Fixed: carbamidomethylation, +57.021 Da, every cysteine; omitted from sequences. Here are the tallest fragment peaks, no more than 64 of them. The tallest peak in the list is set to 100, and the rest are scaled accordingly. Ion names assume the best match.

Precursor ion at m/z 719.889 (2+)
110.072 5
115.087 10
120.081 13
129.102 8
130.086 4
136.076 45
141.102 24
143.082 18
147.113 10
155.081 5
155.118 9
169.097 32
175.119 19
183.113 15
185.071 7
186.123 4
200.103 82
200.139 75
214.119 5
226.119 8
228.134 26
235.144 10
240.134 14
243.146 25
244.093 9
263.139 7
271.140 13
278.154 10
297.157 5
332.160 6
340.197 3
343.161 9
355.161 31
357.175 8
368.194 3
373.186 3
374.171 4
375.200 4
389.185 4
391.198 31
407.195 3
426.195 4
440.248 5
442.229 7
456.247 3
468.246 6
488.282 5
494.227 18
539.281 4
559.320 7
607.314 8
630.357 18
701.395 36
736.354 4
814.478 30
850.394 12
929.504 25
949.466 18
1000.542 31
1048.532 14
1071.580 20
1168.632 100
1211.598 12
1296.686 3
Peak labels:
175.119	y1 +R
375.200	y3 +AE
488.282	y4 +L
559.320	y5 +A
630.357	y6 +A
701.395	y7 +A
814.478	y8 +I
929.504	y9 +D
1000.542	y10 +A
1071.580	y11 +A
1168.632	y12 +P
1296.686	y14 +GA
143.082	b2 +AA
200.103	b3 +G
271.140	b4 +A
368.194	b5 +P
456.247	y9-H2O++
115.087	a2
243.146	a4
340.197	a5
141.102	int. AP-CO
169.097	int. AP
214.119	int. AAA
226.119	int. GAP
240.134	int. APA
297.157	int. AGAP
355.161	int. PAAD
468.246	int. PAADI
539.281	int. PAADIA
Putative IDs:
1. AAGAPAADIAAALAER: 0.99
Chemical formula: C61H103N19O21 | Monoisotopic mass: 1437.7576 Da | Share of listed intensity explained: 58% | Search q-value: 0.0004 | Precursor neutral mass: 1437.763 Da | Residues the ladder does not order: A14-E15

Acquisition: Species in the dataset: Spodoptera frugiperda and Trichoplusia ni. Experimental condition: strain: Sf21; material: cells; extract: tryptic peptides, high pH reversed-phase prefractionated; method: MaxQuant Andromeda peak list, HCD FTMS. Digestion was done with trypsin. Charge deconvolution was applied to those fragments whose charge was readable.